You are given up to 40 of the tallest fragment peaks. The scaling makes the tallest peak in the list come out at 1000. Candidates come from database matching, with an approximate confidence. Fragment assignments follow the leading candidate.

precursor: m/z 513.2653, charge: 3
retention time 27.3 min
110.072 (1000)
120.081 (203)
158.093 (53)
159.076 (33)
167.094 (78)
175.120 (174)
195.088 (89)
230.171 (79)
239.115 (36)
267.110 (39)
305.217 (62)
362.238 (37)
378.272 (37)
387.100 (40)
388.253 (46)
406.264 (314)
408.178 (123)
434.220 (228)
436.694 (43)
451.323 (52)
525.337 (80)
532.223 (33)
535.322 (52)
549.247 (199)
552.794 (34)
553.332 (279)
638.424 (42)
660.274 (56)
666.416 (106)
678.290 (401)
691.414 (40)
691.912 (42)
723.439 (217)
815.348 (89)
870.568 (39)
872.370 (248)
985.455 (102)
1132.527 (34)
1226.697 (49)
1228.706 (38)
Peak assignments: y1 +R = 175.120, y3 +C[Carbamidomethyl]V = 434.220, y4 +D = 549.247, y5 +E = 678.290, y6 +H = 815.348, y6(2+) = 408.178, y7 +G = 872.370, y7(2+) = 436.694, y8 +L = 985.455, y9 +F = 1132.527, b1 +[TMTpro]-T = 406.264, b2 +F = 553.332, b3 +L = 666.416, b4 +G = 723.439, y1-17 = 158.093, y4-17 = 532.223, y5-18 = 660.274, b2-18 = 535.322, a1 = 378.272, a2 = 525.337, a3 = 638.424, int. GH-28 = 167.094, int. GH = 195.088, int. HE-28 = 239.115, int. HE = 267.110, immonium H = 110.072, immonium F = 120.081, tag ion = 305.217
Match: [TMTpro]-TFLGHEDC[Carbamidomethyl]VR
Match confidence: 0.99
Also possible: none close
Mods: a TMTpro tag on the N-terminus and carbamidomethylation on C8 | Molecular formula: C60[13C]7H105N17[15N]2O20S | Calculated monoisotopic mass: 1536.7680 Da | Share of listed intensity explained: 89% | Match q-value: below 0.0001 | Source protein: Phospholipase A-2-activating protein (Plaa, P27612) | Location: 186-195

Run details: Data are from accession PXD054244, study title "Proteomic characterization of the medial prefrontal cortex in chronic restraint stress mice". The sample was sourced from Mus musculus. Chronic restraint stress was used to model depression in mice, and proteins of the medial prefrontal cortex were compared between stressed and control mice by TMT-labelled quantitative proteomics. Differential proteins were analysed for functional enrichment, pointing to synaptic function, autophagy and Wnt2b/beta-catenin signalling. Sample details: material: medial prefrontal cortex. The protease used was trypsin. Data were collected on Orbitrap Fusion Lumos.